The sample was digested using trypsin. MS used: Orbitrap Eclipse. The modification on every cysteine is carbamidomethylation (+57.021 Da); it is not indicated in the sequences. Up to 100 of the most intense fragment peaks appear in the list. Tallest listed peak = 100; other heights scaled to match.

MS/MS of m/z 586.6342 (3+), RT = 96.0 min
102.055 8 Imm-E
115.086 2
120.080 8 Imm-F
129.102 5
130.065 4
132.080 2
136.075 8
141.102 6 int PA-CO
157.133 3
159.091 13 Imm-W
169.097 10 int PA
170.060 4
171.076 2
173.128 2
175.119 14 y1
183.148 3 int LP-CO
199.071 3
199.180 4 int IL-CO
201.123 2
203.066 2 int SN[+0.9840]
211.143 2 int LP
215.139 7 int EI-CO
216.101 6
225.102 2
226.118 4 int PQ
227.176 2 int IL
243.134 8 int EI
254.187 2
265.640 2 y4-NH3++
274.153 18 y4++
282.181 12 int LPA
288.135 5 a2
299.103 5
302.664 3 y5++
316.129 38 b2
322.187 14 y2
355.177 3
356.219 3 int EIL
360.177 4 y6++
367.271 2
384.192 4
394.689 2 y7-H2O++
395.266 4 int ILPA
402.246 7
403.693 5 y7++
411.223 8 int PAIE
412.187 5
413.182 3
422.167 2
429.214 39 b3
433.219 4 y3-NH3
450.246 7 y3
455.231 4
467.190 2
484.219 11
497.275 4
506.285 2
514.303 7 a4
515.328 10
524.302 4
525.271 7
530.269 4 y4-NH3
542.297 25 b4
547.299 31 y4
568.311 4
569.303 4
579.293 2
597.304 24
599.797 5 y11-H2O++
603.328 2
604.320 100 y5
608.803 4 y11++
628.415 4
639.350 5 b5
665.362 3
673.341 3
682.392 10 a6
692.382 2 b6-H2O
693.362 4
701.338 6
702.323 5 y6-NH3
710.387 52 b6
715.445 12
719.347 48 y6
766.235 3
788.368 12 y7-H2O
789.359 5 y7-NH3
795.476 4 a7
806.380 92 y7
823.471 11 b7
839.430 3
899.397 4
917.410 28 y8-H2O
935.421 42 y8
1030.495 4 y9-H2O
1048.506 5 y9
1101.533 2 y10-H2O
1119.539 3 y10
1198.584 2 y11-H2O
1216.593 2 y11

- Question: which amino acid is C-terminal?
  The residue is arginine (R).

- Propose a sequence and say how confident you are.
  #1 WEILPAIESN[+0.9840]GPQFR (0.99)

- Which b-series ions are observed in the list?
  b2, b3, b4, b5, b6 and b7.

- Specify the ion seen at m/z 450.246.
  The annotation at m/z 450.246 is y3, which stands for the last 3 residues (QFR), charge 1+.

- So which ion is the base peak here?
  m/z 604.320 is assigned as y5, that is, the last 5 residues (GPQFR), charge 1+.

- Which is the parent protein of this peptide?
  Allyl alcohol dehydrogenase-like protein (KIW84_025105, A0A9D4YIK9, Pisum sativum), residues 85 to 99.